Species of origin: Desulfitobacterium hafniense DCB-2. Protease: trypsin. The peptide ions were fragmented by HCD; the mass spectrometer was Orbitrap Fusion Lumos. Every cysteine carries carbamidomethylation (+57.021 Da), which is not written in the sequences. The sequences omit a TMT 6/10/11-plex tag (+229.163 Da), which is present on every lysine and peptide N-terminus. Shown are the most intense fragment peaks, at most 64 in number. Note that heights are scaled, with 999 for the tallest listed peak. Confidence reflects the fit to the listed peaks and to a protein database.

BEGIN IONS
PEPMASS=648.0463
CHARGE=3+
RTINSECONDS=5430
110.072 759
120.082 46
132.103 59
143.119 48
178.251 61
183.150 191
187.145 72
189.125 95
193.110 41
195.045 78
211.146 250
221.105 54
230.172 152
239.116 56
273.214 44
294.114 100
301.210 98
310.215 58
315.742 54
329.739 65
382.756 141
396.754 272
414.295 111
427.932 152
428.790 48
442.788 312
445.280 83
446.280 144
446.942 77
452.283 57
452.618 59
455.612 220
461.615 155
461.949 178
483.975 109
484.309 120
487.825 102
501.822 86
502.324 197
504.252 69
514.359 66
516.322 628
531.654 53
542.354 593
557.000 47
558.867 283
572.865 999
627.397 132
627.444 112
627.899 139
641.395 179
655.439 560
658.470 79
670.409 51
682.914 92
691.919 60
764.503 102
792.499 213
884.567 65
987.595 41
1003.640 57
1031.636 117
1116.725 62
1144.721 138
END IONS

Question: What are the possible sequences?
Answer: AKPEFLHTLNGSGL
Confidence in the match: secure
Other candidates: none found

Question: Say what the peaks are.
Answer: immonium H (110.072), immonium F (120.082), y1 (132.103), y2 (189.125), cleaved tag (230.172), a1 (273.214), b1 (301.210), b2++ (329.739), b4++ (442.788), b5++ (516.322), b6++ (572.865), b7++ (641.395), b2 (658.470), b8-H2O++ (682.914), b8++ (691.919), b4 (884.567), a5 (1003.640), b5 (1031.636), a6 (1116.725), b6 (1144.721)

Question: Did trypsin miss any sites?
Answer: No site was missed.

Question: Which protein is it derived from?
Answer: Serine--tRNA ligase (serS, B8FXX3), residues 372 to 385.